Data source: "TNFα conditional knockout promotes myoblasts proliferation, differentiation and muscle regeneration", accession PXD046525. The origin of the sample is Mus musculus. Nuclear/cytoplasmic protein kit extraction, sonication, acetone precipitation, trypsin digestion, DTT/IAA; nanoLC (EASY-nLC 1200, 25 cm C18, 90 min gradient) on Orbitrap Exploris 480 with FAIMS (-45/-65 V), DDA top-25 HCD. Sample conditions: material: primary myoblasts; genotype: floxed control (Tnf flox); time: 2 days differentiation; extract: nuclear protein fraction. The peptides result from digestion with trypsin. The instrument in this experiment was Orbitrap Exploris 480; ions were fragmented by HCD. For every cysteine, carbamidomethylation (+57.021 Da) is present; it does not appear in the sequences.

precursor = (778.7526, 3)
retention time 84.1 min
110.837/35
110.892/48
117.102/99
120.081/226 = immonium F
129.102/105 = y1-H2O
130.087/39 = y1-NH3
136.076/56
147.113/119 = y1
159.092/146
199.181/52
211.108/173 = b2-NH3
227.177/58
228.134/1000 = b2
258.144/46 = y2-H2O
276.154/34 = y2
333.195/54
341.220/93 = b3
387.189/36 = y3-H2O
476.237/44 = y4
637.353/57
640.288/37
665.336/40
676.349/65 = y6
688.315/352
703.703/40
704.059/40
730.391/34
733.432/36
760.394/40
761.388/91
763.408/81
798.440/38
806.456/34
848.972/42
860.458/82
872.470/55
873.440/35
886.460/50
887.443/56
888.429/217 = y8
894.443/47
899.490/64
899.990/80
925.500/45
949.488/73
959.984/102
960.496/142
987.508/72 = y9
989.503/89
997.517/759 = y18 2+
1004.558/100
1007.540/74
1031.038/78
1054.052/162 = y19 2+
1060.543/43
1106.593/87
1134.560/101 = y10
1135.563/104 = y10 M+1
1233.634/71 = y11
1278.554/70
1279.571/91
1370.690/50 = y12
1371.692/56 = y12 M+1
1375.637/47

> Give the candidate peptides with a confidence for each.
VQIPGLENLHVFVPDSLAEEK, 0.99

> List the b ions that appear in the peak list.
b2 and b3.

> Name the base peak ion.
The identity of the m/z 228.134 peak is b2: the first 2 residues (VQ), charge 1+.